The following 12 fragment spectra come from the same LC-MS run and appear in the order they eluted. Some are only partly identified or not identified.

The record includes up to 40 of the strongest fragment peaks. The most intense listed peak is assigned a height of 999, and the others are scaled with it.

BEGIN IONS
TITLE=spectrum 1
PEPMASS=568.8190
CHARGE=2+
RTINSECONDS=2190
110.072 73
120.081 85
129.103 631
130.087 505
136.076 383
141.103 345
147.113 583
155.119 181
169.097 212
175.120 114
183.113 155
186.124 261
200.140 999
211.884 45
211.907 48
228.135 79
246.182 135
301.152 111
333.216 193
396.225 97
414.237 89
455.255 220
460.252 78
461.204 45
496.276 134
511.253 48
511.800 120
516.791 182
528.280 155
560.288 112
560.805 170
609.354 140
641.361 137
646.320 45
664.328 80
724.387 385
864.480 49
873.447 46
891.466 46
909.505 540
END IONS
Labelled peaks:
y1+: 147.113
y2+: 246.182
y3+: 333.216
y4+: 496.276
y5+: 609.354
y6+: 724.387
y7+: 909.505
y7++: 455.255
y8++: 511.800
b2+: 228.135
b4+: 528.280
b5+: 641.361
b7+: 891.466
y1-H2O+: 129.103
y1-NH3+: 130.087
b3-NH3+: 396.225
b4-NH3+: 511.253
b7-H2O+: 873.447
a2+: 200.140
K[Carbamidomethyl]D internal: 301.152
IK[Carbamidomethyl]D internal: 414.237
Imm-Y: 136.076
Match: NIK[Carbamidomethyl]DLYSVK
Est. probability: 0.75
Could also be: none of these (0.25)

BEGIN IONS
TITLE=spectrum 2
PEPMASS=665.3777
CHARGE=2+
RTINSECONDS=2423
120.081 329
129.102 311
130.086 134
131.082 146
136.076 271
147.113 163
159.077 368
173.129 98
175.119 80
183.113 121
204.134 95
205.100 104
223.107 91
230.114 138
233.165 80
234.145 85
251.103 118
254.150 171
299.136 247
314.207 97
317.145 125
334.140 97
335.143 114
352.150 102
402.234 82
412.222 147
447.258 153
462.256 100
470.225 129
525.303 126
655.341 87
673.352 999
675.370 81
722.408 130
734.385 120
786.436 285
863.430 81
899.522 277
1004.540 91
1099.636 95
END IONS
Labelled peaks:
y1+: 147.113
y2+: 204.134
y4+: 447.258
y6+: 673.352
y7+: 786.436
y8+: 899.522
y10+: 1099.636
b2+: 159.077
b3+: 230.114
b4+: 317.145
y1-H2O+: 129.102
y1-NH3+: 130.086
y6-H2O+: 655.341
b4-H2O+: 299.136
b5-H2O+: 412.222
b6-H2O+: 525.303
a2+: 131.082
SIL internal: 314.207
PEKD internal: 470.225
Match: TGASILIPEKDGK via the M+1 peak
Est. probability: 0.99
Mods: none
Share of listed intensity explained: 62%
Protein match: N-acetylmuramoyl-L-alanine amidase (CD630_07840, Q189Y1)
Protein's organism: Clostridioides difficile

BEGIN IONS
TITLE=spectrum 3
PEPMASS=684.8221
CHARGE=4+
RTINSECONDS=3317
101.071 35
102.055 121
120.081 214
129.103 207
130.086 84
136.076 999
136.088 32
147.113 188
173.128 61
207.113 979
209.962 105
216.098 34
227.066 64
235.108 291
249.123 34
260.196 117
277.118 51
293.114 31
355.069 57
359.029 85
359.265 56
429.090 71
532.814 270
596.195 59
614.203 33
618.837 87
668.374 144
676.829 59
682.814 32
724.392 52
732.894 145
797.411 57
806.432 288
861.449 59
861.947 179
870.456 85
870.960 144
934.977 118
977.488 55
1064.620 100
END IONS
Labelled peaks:
y1+: 147.113
y2+: 260.196
y3+: 359.265
y9+: 1064.620
y9++: 532.814
y11++: 618.837
y12++: 668.374
y13++: 732.894
y14++: 806.432
y15++: 870.456
y16++: 934.977
b2+: 235.108
y1-H2O+: 129.103
y1-NH3+: 130.086
y15-H2O++: 861.449
y15-NH3++: 861.947
a2+: 207.113
NT internal: 216.098
FE-CO internal: 249.123
FE internal: 277.118
YE internal: 293.114
Imm-Q: 101.071
Imm-E: 102.055
Imm-F: 120.081
Imm-Y: 136.076
y15++ isotope: 870.960
Match: AYEDGDNTEQFEVGDHRSPVEVLK via the M+2 peak
Est. probability: 0.90
Mods: none
Share of listed intensity explained: 86%
Protein match: Thiamine biosynthesis protein ThiH (thiH, Q185U4)
Protein's organism: Clostridioides difficile

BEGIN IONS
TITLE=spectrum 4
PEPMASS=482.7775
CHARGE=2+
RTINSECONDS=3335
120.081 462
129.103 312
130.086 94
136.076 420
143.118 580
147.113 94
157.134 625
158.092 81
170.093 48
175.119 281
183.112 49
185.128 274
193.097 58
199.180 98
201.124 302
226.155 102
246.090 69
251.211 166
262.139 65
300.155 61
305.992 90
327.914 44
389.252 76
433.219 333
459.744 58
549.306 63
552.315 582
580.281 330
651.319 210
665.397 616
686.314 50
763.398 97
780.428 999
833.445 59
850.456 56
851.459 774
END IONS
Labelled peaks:
y1+: 175.119
y3+: 389.252
y4+: 552.315
y5+: 665.397
y6+: 780.428
y7+: 851.459
b2+: 185.128
b3+: 300.155
y1-NH3+: 158.092
y6-NH3+: 763.398
y7-H2O+: 833.445
a2+: 157.134
Imm-Y: 136.076
Match: IAN[Deamidated]IYTLR
Est. probability: 0.99
Mods: deamidation on N3
Share of listed intensity explained: 57%
Protein match: Elongation factor G (EF-G) (fusA1, Q18CA6)
Protein's organism: Clostridioides difficile

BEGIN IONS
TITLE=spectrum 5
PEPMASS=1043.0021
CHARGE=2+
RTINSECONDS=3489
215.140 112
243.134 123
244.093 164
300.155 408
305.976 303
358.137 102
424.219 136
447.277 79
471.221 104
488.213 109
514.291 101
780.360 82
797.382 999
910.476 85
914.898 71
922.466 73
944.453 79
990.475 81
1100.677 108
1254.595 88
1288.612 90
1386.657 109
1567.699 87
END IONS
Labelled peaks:
y8+: 944.453
y12+: 1386.657
b2+: 244.093
b3+: 358.137
b4+: 471.221
Match: NENINIVVEDSHFNPQSK via the M+1 peak
Est. probability: 0.70
Could also be: NENIN[Deamidated]IVVEDSHFNPQSK (0.20); none of these (0.10)
Protein match: Transcriptional regulator, HTH-type (CD630_21650, Q185V4)
Protein's organism: Clostridioides difficile

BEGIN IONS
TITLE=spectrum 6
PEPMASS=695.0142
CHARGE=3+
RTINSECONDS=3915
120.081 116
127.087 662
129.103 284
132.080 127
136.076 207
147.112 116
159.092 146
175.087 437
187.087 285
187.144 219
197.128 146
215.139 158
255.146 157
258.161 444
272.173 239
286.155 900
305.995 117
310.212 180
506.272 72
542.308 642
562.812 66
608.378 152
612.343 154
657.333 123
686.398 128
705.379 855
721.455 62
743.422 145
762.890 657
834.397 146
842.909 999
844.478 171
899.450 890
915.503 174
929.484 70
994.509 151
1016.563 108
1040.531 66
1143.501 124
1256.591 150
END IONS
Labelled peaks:
y2+: 272.173
y5+: 542.308
y6+: 657.333
y9++: 506.272
y10++: 562.812
y11++: 612.343
y13++: 705.379
y14++: 762.890
y15++: 842.909
y16++: 899.450
b2+: 286.155
y2-NH3+: 255.146
y9-NH3+: 994.509
y15-NH3++: 834.397
a2+: 258.161
VLP internal: 310.212
Imm-W: 159.092
Match: VWIC[Carbamidomethyl]N[Deamidated]GEVLPTRDGVNPR
Est. probability: 0.99
Mods: carbamidomethylation on C4 and deamidation on N5
Share of listed intensity explained: 62%
Protein match: Small ribosomal subunit protein uS3 (rpsC, Q18CG5)
Protein's organism: Clostridioides difficile

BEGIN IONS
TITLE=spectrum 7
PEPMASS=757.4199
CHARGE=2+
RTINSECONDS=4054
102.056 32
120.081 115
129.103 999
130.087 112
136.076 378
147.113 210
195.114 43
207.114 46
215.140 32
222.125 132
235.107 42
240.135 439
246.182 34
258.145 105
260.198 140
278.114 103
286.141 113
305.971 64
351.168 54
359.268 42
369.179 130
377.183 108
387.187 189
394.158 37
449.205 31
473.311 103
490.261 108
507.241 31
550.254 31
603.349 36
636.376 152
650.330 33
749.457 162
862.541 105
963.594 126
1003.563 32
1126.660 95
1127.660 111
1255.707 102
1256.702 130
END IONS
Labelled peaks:
y1+: 147.113
y2+: 260.198
y3+: 359.268
y4+: 473.311
y5+: 636.376
y6+: 749.457
y7+: 862.541
y8+: 963.594
y9+: 1126.660
y10+: 1255.707
b2+: 258.145
b3+: 387.187
b4+: 550.254
y1-H2O+: 129.103
y1-NH3+: 130.087
b2-H2O+: 240.135
b3-H2O+: 369.179
a1+: 102.056
TI internal: 215.140
YN internal: 278.114
YNV internal: 377.183
Imm-Y: 136.076
y9+ isotope: 1127.660
y10+ isotope: 1256.702
Match: EKEYTIIYNVIK via the M+1 peak
Est. probability: 0.99
Mods: none
Share of listed intensity explained: 81%
Protein match: Cyclic-di-AMP phosphodiesterase (CD630_36590, Q181R1)
Protein's organism: Clostridioides difficile

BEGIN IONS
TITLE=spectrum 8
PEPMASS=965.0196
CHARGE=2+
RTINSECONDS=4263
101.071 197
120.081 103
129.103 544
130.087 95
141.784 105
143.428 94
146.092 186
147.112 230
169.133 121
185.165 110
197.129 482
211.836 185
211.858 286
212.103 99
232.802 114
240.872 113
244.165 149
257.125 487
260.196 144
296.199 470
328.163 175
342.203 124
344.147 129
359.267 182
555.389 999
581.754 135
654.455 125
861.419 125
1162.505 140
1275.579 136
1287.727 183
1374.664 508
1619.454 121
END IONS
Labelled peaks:
y1+: 147.112
y2+: 260.196
y3+: 359.267
y5+: 555.389
y6+: 654.455
y11+: 1287.727
b2+: 257.125
b3+: 328.163
b10+: 1162.505
b10++: 581.754
b11+: 1275.579
b12+: 1374.664
y1-H2O+: 129.103
y1-NH3+: 130.087
a1+: 101.071
VP-CO internal: 169.133
VP internal: 197.129
VPV internal: 296.199
EIV internal: 342.203
Imm-F: 120.081
Match: [Carbamidomethyl]-AQAEGKFDEEIVPVVIK
Est. probability: 0.65
Could also be: none of these (0.35)

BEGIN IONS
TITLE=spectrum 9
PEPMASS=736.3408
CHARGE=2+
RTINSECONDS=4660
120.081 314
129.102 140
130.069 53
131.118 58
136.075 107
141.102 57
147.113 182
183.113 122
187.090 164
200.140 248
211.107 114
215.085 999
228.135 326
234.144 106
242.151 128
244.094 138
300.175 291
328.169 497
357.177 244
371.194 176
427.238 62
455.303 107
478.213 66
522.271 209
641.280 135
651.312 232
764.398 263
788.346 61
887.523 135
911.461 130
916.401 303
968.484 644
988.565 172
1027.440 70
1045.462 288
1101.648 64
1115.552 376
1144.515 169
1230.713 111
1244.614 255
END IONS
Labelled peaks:
y1+: 147.113
y2+: 234.144
y4+: 478.213
y5+: 641.280
y6+: 788.346
y8+: 916.401
y10+: 1144.515
b2+: 215.085
b3+: 328.169
b4+: 427.238
y1-H2O+: 129.102
y9-H2O+: 1027.440
a1+: 130.069
a2+: 187.090
a3+: 300.175
VEGA internal: 357.177
Imm-F: 120.081
Imm-Y: 136.075
Match: [Delta:H(2)C(2)]-MGIVEGAFYDESK
Est. probability: 0.85
Could also be: none of these (0.15)
Mods: an acetaldehyde adduct on the N-terminus
Share of listed intensity explained: 48%
Protein match: Large ribosomal subunit protein uL10 (rplJ, Q18CE8)
Protein's organism: Clostridioides difficile

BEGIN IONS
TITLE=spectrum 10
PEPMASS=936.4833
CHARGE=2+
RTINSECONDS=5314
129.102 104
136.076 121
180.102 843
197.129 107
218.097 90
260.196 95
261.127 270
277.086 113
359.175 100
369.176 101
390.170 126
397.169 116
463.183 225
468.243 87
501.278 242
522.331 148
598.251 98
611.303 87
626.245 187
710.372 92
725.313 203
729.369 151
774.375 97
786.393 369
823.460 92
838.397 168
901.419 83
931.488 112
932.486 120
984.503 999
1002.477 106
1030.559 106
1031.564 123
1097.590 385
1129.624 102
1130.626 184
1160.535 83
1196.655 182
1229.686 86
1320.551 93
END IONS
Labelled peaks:
y2+: 260.196
y4+: 522.331
y9+: 1097.590
y10+: 1196.655
b2+: 261.127
b3+: 390.170
b7+: 774.375
b9+: 984.503
y1-H2O+: 129.102
b2-CH4SO+: 197.129
b6-CH4SO+: 611.303
b7-CH4SO+: 710.372
b8-CH4SO+: 823.460
PSYD internal: 463.183
PSYDY internal: 626.245
PSYDYV internal: 725.313
Imm-Y: 136.076
Match: LM[Oxidation]EN[Deamidated]GLVIPSYDYVLK via the M+1 peak
Est. probability: 0.90
Mods: oxidation on M2 and deamidation on N4
Share of listed intensity explained: 49%
Protein match: Glycine--tRNA ligase alpha subunit (glyQ, Q182B9)
Protein's organism: Clostridioides difficile

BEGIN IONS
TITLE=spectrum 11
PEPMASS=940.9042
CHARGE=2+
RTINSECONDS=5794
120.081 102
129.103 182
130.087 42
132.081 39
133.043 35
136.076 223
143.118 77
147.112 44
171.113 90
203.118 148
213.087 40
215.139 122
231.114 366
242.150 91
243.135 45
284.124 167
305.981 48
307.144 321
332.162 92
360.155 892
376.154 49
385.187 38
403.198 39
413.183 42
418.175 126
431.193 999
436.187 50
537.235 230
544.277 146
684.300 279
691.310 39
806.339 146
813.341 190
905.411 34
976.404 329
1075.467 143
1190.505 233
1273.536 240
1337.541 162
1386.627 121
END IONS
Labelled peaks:
y1+: 147.112
y2+: 307.144
y3+: 436.187
y4+: 537.235
y5+: 684.300
y6+: 813.341
y7+: 976.404
y8+: 1075.467
y9+: 1190.505
y10+: 1337.541
b2+: 231.114
b3+: 360.155
b4+: 431.193
b5+: 544.277
b6+: 691.310
b7+: 806.339
b8+: 905.411
y1-H2O+: 129.103
y1-NH3+: 130.087
y3-H2O+: 418.175
y10-CH4SO+: 1273.536
y11-CH4SO+: 1386.627
b4-H2O+: 413.183
a2+: 203.118
a3+: 332.162
a4+: 403.198
LM[Oxidation]D internal: 376.154
Imm-F: 120.081
Imm-C(cam): 133.043
Imm-Y: 136.076
Match: [Delta:H(2)C(2)]-FGEALM[Oxidation]DVYEFTEC[Carbamidomethyl]K
Est. probability: 0.85
Could also be: none of these (0.15)
Mods: an acetaldehyde adduct on the N-terminus, oxidation on M6 and carbamidomethylation on C14
Share of listed intensity explained: 89%
Protein match: Spore-coat protein, manganese catalase (cotCB, Q189E4)
Protein's organism: Clostridioides difficile

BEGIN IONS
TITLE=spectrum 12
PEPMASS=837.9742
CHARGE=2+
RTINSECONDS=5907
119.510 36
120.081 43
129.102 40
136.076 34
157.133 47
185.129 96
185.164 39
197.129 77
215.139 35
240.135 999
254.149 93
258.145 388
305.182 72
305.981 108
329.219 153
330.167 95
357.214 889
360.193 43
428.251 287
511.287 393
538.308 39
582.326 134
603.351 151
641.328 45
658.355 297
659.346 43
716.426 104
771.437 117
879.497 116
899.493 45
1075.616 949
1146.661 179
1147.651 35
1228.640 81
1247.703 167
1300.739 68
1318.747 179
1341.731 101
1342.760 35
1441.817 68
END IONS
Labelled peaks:
y3+: 305.182
y6+: 603.351
y7+: 716.426
y8+: 879.497
y10+: 1075.616
y10++: 538.308
y11+: 1146.661
y12+: 1247.703
y13+: 1318.747
b2+: 258.145
b3+: 357.214
b4+: 428.251
y1-H2O+: 129.102
y13-H2O+: 1300.739
b2-H2O+: 240.135
b5-H2O+: 511.287
b6-H2O+: 582.326
a3+: 329.219
AL-CO internal: 157.133
AL internal: 185.129
PV internal: 197.129
LT internal: 215.139
PVY internal: 360.193
PVYLNA internal: 658.355
Imm-Y: 136.076
Match: [Carbamyl]-TLVATAPVYLNALTGK
Est. probability: 0.90
Mods: carbamylation on the N-terminus
Share of listed intensity explained: 86%
Protein match: Protein translocase subunit SecA 1 (secA1, Q18CN0)
Protein's organism: Clostridioides difficile

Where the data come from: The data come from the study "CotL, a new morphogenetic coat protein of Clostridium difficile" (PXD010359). In terms of species, the sample is from Clostridioides difficile 630. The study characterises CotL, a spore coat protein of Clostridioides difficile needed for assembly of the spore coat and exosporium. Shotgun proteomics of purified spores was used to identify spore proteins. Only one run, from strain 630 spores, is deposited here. Sample details: strain: 630; material: spores; extract: total spore proteins, urea 8 M. The digest was prepared with trypsin. MS/MS on Q Exactive HF, fragmentation by HCD.